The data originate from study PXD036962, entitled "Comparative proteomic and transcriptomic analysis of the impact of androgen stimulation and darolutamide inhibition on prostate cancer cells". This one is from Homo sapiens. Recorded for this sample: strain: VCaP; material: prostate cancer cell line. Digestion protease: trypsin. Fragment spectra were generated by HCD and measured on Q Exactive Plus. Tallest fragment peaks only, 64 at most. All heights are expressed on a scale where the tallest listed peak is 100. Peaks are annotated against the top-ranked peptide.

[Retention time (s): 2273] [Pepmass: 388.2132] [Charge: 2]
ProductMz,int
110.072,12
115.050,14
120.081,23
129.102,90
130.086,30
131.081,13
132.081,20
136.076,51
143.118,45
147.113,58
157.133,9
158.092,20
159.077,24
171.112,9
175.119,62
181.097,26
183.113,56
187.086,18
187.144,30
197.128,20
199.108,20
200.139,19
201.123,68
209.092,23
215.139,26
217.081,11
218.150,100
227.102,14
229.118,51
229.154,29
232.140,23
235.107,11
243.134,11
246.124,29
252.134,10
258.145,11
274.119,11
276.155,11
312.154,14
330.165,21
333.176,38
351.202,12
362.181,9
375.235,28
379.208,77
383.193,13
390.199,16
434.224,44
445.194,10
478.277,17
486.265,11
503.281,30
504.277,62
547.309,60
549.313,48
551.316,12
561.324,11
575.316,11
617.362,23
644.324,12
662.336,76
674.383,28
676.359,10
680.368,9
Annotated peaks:
y_1+ +K	147.11
y_2+ +A	218.15
y_3+ +D	333.18
y_4+ +T	434.22
y_5+ +L	547.31
y_6+ +D	662.34
b_2+ +LD	229.12
y_1-H2O+	129.10
y_1-NH3+	130.09
y_2-H2O+	200.14
y_6-H2O+	644.32
a_2+	201.12
parent-H2O++	379.21
internal DLT-H2O	312.15
internal DLT	330.17
internal DLTD	445.19
Best candidate: LDLTDAK (confidence 99%)
Modified residues: none
Molecular formula: C33H58N8O13
Calculated mass: 774.4123 Da
Precursor error: -0.6 ppm
Intensity explained: 43%
Bond coverage: 6 of 6
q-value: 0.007
From protein: AT-rich interactive domain-containing protein 4B (ARID4B, Q4LE39)
Residues: 682-688
Precursor neutral mass: 774.412 Da
Residues the ladder does not order: none